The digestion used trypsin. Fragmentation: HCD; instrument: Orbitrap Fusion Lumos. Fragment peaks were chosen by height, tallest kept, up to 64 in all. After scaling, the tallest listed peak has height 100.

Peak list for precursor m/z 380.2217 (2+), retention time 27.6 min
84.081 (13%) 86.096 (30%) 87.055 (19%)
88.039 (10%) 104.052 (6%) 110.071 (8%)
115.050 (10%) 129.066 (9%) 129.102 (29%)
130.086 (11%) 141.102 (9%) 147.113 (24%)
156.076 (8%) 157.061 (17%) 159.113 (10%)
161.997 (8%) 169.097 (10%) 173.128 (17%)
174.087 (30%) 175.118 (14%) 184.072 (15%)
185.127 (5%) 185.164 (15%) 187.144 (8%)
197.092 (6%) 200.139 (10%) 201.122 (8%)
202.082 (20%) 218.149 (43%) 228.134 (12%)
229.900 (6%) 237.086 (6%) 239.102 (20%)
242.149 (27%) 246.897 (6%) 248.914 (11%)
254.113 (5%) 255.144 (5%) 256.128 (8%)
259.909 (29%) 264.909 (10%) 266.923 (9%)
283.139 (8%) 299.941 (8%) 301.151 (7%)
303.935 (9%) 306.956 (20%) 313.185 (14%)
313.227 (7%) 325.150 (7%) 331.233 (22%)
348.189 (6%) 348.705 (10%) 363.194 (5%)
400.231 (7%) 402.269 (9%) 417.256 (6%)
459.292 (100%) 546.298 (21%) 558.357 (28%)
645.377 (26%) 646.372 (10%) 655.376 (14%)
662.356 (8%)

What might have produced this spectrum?
NSVGALAK (99%)

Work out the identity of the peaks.
  84.081 immonium K-NH3
  86.096 immonium L/I
  87.055 a1
  129.066 internal GA
  129.102 y1-H2O
  130.086 y1-NH3
  147.113 y1
  174.087 a2
  184.072 b2-H2O
  185.127 internal AL
  200.139 y2-H2O
  201.122 y2-NH3
  202.082 b2
  218.149 y2
  228.134 internal VGA
  242.149 internal GAL
  283.139 b3-H2O
  301.151 b3
  313.185 internal GALA
  331.233 y3
  402.269 y4
  459.292 y5
  558.357 y6

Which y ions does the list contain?
y1, y2, y3, y4, y5 and y6.